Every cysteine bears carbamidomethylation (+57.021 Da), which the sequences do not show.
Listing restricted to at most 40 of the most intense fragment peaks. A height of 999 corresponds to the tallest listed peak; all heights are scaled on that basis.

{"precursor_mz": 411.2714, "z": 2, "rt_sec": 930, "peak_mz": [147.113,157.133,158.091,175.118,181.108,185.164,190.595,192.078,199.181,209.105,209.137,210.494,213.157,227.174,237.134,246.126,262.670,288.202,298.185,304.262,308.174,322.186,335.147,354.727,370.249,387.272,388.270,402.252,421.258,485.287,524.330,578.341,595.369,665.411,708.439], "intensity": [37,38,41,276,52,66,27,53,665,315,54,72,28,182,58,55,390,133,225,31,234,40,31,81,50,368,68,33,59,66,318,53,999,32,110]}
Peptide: LIAHVIR
Reliability: 99%
Runners-up: none
Theoretical neutral mass: 820.5283 Da | Error: -0.1 ppm | Explained intensity: 85% | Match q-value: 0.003 | Observed mass: 820.528 Da | Order not fixed by the main ion series: none
Labelled peaks:
- 158.091: y1-NH3
- 175.118: y1
- 181.108: int. AH-CO
- 185.164: int. VI-CO
- 199.181: a2
- 209.105: int. AH
- 209.137: b4-H2O 2+
- 213.157: int. VI
- 227.174: b2
- 237.134: int. HV
- 262.670: y4 2+
- 288.202: y2
- 298.185: y5 2+
- 322.186: int. IAH
- 354.727: y6 2+
- 370.249: y3-NH3
- 387.272: y3
- 421.258: int. IAHV
- 524.330: y4
- 578.341: y5-NH3
- 595.369: y5
- 708.439: y6

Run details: Taxonomy: Homo sapiens. Proteolysis was carried out with trypsin. What were the spectra measured on? Q Exactive HF.